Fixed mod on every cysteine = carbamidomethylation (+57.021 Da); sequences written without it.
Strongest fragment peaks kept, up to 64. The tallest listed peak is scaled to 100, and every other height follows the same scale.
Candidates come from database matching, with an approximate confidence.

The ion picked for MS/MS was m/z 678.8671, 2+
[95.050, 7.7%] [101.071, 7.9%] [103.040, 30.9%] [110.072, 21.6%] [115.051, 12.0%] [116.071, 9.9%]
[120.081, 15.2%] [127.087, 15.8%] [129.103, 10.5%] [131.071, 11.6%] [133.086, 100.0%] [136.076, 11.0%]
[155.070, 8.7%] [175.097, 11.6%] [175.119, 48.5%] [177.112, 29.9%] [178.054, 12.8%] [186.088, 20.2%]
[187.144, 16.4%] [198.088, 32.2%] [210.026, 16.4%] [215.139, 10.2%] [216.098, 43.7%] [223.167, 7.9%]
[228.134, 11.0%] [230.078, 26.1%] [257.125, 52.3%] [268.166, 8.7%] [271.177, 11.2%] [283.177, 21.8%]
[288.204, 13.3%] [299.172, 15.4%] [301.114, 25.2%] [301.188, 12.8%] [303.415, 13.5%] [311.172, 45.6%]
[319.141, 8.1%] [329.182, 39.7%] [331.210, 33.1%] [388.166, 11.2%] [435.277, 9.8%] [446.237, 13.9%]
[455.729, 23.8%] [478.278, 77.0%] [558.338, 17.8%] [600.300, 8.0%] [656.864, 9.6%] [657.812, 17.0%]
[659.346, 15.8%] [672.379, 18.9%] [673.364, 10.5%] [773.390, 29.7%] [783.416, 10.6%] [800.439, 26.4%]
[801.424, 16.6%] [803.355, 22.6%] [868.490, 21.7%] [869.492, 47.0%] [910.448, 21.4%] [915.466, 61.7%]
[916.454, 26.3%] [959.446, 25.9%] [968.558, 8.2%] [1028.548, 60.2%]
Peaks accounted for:
y8+ 915.466
y9+ 1028.548
y1+ 175.119
b3-H2O+ 311.172
b2+ 216.098
b3+ 329.182
b2-H2O+ 198.088
y7+ 800.439
y6+ 672.379
y5+ 558.338
y2+ 288.204
a3+ 301.188
b1+ 115.051
y2-NH3+ 271.177
y7-NH3+ 783.416
Q immonium 101.071
Best candidate: [+43.0058]-ATILDQNGNVLR
P(correct): 0.85
Next best: none of these [0.15]
Elemental formula: C56H97N19O20
Calculated mass: 1355.7157 Da
Error: +2.9 ppm
Share of listed intensity explained: 32%
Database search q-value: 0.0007
Protein: Uncharacterized protein (NITINOP_2097, A0A0S4KUT4)
Residues: 60-71
Protein's organism: Candidatus Nitrospira
Neutral mass: 1355.720 Da

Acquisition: Derived from Candidatus Nitrospira inopinata. The protein sample was treated with trypsin for digestion. Acquisition: HCD on Q Exactive HF.